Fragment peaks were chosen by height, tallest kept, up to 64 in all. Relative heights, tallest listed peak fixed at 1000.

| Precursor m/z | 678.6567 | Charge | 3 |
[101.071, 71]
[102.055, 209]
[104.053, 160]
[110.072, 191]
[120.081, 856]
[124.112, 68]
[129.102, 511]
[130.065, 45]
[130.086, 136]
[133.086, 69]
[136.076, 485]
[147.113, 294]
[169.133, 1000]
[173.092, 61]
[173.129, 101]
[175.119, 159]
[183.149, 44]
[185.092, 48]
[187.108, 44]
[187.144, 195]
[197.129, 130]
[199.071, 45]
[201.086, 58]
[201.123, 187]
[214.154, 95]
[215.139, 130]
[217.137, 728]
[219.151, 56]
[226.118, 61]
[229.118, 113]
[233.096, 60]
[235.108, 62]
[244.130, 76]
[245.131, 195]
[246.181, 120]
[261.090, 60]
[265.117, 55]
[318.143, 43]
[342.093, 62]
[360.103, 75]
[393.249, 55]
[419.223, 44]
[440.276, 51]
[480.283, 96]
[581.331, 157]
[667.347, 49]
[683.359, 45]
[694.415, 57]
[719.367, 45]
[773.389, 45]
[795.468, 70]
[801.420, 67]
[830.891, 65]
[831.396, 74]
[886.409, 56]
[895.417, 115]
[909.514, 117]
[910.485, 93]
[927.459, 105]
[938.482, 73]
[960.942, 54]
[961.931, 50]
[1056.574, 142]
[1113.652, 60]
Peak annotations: y1 147.11 | y2 246.18 | y3 393.25 | y3++ 197.13 | y4 480.28 | y5 581.33 | y6 694.42 | y7 795.47 | y8 909.51 | y9 1056.57 | y13++ 773.39 | y14++ 830.89 | y15++ 895.42 | y16++ 960.94 | b2 245.13 | y1-H2O 129.10 | y1-NH3 130.09 | y15-H2O++ 886.41 | a2 217.14 | internal TI-CO 187.14 | internal TI 215.14 | internal ME-CO 233.10 | internal SF 235.11 | internal DK 244.13 | internal ME 261.09 | internal EDD-H2O 342.09 | internal EDD 360.10 | imm(E) 102.06 | imm(M) 104.05 | imm(F) 120.08 | y14++ iso1 831.40
Proposed sequence: LMEDDMDKFNTITSFVK 0.99
Mods: none
Formula: C89H140N20O30S2
Mass error: -0.1 ppm
Matched intensity: 58%
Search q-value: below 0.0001
Protein match: RNA helicase (Dmel\CG7878, Q7K4L8)
Taxon: Drosophila melanogaster
Observed mass: 2032.948 Da

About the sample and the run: Organism: Drosophila melanogaster. Cleaved with trypsin. The instrument was Q Exactive, and the fragmentation method was HCD.